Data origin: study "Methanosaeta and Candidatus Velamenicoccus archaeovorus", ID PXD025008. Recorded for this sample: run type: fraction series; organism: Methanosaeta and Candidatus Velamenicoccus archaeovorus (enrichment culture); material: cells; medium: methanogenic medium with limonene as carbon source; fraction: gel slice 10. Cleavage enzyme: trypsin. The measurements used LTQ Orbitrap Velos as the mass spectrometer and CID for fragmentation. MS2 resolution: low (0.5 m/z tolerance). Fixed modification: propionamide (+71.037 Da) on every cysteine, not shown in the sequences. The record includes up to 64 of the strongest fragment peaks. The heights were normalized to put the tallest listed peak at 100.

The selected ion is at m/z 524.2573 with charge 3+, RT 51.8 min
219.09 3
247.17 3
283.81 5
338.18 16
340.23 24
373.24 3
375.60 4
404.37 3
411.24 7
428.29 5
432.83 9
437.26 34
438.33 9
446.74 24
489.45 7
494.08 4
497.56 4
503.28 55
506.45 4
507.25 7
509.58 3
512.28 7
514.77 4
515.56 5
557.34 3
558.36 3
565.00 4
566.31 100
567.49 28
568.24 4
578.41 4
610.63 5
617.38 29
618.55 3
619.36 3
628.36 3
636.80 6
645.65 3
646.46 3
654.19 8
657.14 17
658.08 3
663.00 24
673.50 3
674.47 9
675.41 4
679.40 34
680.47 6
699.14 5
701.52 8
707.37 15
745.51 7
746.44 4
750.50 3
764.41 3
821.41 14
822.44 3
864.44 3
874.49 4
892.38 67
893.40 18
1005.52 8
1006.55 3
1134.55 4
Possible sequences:
- FVMEAEGGAIEVYR	99%
Modified residues: none; Mass error: +0.2 ppm; Bonds covered: 10 of 13; Residues the ladder does not order: F1-V2, M3-E4, Y13-R14
Explained peaks:
  338.18 y2
  437.26 y3
  566.31 y4
  679.40 y5
  340.23 y5(2+)
  750.50 y6
  404.37 y7(2+)
  864.44 y8
  432.83 y8(2+)
  663.00 y12(2+)
  247.17 b2
  507.25 b4
  578.41 b5
  707.37 b6
  764.41 b7
  821.41 b8
  411.24 b8(2+)
  892.38 b9
  446.74 b9(2+)
  1005.52 b10
  503.28 b10(2+)
  1134.55 b11
  617.38 b12(2+)
  438.33 y3+i
  567.49 y4+i
  680.47 y5+i
  822.44 b8+i
  893.40 b9+i
  1006.55 b10+i